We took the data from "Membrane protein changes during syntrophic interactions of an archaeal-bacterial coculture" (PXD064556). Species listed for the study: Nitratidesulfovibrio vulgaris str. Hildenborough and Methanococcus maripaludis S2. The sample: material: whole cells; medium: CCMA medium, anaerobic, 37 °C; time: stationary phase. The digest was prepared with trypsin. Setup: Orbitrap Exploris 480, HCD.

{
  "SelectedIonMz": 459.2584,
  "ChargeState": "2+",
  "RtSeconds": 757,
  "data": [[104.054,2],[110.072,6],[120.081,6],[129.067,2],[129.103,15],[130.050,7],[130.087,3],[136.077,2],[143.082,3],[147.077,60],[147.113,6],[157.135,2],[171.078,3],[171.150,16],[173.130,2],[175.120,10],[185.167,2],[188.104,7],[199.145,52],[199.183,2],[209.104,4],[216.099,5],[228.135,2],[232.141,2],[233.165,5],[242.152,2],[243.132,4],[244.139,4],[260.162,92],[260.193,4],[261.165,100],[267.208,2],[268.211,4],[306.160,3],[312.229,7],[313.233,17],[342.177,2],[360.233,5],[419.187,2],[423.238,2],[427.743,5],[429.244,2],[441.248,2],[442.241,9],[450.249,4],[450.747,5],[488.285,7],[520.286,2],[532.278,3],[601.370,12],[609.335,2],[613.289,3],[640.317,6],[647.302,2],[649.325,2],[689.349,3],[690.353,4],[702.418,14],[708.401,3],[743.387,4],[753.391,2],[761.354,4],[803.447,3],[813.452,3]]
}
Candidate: NTTLNNLK (confidence 90%)
Mods: none
Formula: C38H68N12O14
Mass error: +4.8 ppm
Bond coverage: 4 of 7
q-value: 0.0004
Protein's organism: Methanococcus maripaludis
Stretches of unproven order: N1-T2, N5-L7
Fragment ions:
| m/z | ion |
|---|---|
| 147.113 | y1 |
| 488.285 | y4 |
| 601.370 | y5 |
| 702.418 | y6 |
| 216.099 | b2 |
| 129.103 | y1-H2O |
| 130.087 | y1-NH3 |
| 753.391 | b7-H2O |
| 188.104 | a2 |
| 450.249 | precursor-H2O^2+ |
| 450.747 | precursor-NH3^2+ |